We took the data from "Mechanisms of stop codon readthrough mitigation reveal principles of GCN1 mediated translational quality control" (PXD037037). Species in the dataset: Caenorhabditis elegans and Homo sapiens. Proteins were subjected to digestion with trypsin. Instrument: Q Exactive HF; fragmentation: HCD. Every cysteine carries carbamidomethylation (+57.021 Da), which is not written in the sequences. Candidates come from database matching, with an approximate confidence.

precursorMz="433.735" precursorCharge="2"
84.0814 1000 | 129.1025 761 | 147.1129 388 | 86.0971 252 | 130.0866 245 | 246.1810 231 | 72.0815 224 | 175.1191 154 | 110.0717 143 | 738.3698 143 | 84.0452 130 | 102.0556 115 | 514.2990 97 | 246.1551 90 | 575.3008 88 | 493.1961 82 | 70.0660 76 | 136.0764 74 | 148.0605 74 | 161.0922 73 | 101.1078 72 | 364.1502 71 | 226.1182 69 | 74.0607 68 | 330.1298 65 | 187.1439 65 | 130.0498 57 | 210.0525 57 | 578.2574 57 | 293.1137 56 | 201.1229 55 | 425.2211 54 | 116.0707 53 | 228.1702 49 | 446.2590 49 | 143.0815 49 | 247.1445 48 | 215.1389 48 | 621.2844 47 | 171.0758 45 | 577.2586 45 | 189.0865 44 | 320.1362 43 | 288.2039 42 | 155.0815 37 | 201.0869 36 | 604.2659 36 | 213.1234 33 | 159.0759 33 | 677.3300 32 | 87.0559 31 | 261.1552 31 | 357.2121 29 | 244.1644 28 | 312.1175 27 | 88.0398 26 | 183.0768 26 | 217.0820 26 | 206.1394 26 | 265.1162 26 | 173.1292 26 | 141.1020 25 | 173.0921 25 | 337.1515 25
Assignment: KYEAEVK (99%)
Mods: none
Molecular formula: C39H63N9O13
Monoisotopic mass: 865.4545 Da
Matched intensity: 62%
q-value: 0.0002
Species: Caenorhabditis elegans
Measured neutral mass: 865.455 Da
Order taken from the database: A4-E5
Ions assigned: 72.08 (immonium V) | 84.05 (immonium E-H2O) | 84.08 (immonium K-NH3) | 101.11 (a1) | 102.06 (immonium E) | 129.10 (y1-H2O) | 130.09 (y1-NH3) | 136.08 (immonium Y) | 147.11 (y1) | 228.17 (y2-H2O) | 246.18 (y2) | 312.12 (internal-EAE-H2O) | 330.13 (internal-EAE) | 357.21 (y3-H2O) | 364.15 (internal-YEA) | 425.22 (prec-NH3^2) | 446.26 (y4) | 575.30 (y5) | 604.27 (b5-NH3) | 621.28 (b5) | 738.37 (y6)